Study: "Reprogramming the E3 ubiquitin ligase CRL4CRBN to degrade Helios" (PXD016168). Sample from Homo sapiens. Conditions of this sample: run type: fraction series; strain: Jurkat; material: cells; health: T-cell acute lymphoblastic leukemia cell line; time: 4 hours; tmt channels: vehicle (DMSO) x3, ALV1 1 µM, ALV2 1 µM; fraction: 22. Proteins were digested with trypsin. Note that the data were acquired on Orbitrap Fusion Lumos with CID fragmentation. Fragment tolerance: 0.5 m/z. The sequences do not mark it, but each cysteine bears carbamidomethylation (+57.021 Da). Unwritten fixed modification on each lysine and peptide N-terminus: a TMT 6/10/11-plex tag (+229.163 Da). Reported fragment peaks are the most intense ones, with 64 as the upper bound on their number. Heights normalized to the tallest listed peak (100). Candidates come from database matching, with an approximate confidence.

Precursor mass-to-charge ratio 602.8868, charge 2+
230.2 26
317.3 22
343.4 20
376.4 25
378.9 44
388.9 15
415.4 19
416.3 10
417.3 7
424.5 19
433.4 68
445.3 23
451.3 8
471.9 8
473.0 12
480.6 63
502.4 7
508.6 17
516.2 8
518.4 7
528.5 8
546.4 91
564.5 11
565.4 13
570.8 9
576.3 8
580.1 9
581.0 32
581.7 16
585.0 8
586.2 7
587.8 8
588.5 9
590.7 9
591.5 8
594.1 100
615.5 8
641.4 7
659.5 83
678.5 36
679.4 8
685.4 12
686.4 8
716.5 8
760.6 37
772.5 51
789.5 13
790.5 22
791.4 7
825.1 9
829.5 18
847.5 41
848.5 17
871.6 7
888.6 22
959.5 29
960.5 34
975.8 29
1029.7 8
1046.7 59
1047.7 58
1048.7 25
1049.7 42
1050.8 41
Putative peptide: SQTLLGK
Match confidence: 0.98
Modifications: only the fixed ones | Formula: C48[13C]8H99N11[15N]2O15 | Calculated monoisotopic mass: 1203.7593 Da | Precursor error: -0.2 ppm | Matched intensity: 38% | Bonds covered: 6 of 6 | Organism: Homo sapiens | Order not shown by the fragments: none
Peaks accounted for:
b1: 317.3
y1: 376.4
y2-H2O: 415.4
y2: 433.4
b2: 445.3
a3: 518.4
y3: 546.4
precursor-H2O++: 594.1
b4-H2O: 641.4
y4: 659.5
y5: 760.6
b5: 772.5
b6: 829.5
y6-NH3: 871.6
y6: 888.6